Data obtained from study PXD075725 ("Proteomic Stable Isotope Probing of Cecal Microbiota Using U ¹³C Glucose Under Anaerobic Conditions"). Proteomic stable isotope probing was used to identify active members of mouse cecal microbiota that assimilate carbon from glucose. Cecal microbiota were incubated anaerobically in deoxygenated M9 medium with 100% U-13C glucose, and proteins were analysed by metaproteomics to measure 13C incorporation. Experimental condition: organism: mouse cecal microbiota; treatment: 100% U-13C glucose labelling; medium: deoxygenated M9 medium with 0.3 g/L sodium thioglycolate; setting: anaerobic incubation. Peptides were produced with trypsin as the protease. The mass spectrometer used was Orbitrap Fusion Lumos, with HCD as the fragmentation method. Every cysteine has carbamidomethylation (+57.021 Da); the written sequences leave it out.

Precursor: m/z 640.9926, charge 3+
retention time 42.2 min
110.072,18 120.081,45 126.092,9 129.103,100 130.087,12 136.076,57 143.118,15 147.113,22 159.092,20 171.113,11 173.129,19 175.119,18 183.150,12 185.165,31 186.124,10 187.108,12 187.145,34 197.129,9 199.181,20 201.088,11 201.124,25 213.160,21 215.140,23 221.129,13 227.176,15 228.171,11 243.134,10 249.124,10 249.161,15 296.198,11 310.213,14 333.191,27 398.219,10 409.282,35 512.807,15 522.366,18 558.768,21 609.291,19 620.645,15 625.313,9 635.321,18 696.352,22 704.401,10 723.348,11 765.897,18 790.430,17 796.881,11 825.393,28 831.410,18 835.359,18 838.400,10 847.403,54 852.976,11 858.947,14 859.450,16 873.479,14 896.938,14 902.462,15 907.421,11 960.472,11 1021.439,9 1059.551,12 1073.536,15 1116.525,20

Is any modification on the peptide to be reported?
No reportable modification.

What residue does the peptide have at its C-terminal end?
It is arginine (R).

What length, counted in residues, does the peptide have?
17 residues.

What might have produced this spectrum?
KVTFLDTPGHEAFTAMR, 0.99

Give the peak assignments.
110.072 -> Imm-H | 120.081 -> Imm-F | 175.119 -> y1 | 228.171 -> b2 | 558.768 -> y10++ | 609.291 -> y11++ | 625.313 -> y5 | 635.321 -> precursor-NH3+++ | 696.352 -> y6 | 704.401 -> b6 | 723.348 -> y13++ | 796.881 -> y14++ | 825.393 -> y7 | 838.400 -> y15-H2O++ | 847.403 -> y15++ | 896.938 -> y16++ | 1116.525 -> y10

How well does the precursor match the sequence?
The computed m/z is 640.9927; the error is therefore -0.2 ppm.